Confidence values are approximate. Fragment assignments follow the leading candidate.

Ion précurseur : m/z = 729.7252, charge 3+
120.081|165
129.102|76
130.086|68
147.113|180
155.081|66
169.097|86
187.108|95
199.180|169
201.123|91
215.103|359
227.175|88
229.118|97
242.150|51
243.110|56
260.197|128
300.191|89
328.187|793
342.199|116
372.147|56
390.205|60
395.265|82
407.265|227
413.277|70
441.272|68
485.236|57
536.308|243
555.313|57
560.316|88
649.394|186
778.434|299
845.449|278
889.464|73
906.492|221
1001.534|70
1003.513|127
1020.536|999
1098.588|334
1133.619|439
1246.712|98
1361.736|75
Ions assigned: 390.205 [y4], 560.316 [y6 +GI], 845.449 [y9 +N[+0.9840]GL], 1001.534 [y11 +GV], 1098.588 [y12 +P], 242.150 [b3 +AAV], 120.081 [Imm-F]
Candidate: AAVTPAFVGQFPGVN[+0.9840]GLGISGAR (confidence 0.80)

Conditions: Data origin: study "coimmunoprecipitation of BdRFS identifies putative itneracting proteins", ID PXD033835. This one is from Brachypodium distachyon. Protein digestion was performed with trypsin. Instrument used: Q Exactive HF. Fragments with a clear isotope pattern were recalculated as singly charged ions.